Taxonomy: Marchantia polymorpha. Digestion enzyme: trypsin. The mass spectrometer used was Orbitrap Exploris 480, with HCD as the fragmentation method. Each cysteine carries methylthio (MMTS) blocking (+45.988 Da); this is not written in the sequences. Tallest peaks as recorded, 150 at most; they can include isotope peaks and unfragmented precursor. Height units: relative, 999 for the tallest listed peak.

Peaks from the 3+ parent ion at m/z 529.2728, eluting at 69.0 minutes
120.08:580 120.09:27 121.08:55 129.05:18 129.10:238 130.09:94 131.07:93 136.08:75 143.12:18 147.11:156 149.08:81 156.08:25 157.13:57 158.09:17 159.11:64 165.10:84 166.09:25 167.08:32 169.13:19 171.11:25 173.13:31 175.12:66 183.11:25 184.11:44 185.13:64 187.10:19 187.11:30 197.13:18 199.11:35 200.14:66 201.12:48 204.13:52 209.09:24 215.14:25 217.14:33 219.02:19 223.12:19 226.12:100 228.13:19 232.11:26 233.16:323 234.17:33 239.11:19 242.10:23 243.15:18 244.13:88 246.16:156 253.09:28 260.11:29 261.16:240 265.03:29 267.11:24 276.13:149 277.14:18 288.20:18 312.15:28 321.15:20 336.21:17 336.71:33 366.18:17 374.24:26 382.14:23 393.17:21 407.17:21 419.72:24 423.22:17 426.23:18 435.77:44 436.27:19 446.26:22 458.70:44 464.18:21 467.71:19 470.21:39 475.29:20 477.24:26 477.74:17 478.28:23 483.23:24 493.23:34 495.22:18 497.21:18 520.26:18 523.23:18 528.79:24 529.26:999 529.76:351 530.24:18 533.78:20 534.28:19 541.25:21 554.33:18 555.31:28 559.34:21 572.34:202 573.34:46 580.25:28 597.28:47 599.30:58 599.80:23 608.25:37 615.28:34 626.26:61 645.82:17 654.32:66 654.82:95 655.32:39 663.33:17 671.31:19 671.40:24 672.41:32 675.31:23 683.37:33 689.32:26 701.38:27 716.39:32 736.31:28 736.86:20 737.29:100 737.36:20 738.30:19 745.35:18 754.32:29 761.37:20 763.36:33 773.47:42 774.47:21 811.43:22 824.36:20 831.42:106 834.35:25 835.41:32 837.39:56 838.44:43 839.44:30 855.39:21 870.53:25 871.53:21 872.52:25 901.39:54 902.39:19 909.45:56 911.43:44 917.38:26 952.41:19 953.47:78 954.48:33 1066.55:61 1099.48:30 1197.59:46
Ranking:
- IFQMIDHEPTINK	almost certain, 99%
PTMs: none; Chemical formula: C71H112N18O21S; Precursor error: -0.3 ppm; Explained intensity: 35%; Bonds covered: 11 of 12; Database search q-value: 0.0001; Order not fixed by the main ion series: F2-Q3
Fragment assignments: y1 at 147.11, y3 at 374.24, y4 at 475.29, y5 at 572.34, y6 at 701.38, y7 at 838.44, y7²⁺ at 419.72, y8 at 953.47, y8²⁺ at 477.24, y9 at 1066.55, y9²⁺ at 533.78, y10 at 1197.59, y10²⁺ at 599.30, y12²⁺ at 736.86, b4 at 520.26, b11²⁺ at 663.33, y1-H2O at 129.10, y1-NH3 at 130.09, y2-H2O at 243.15, y2-NH3 at 244.13, y5-H2O at 554.33, y5-NH3 at 555.31, y6-H2O at 683.37, b11-H2O²⁺ at 654.32, b11-NH3²⁺ at 654.82, a2 at 233.16, IDH internal at 366.18, DHE internal at 382.14, FQM internal at 407.17, PTIN internal at 426.23, IDHE internal at 495.22, MIDH internal at 497.21, imm. F at 120.08, imm. F 13C at 121.08, a2 13C at 234.17, y8²⁺ 13C at 477.74, y9²⁺ 13C at 534.28, y5 13C at 573.34, y10²⁺ 13C at 599.80, b11-NH3²⁺ 13C at 655.32, y12²⁺ 13C at 737.36, y7 13C at 839.44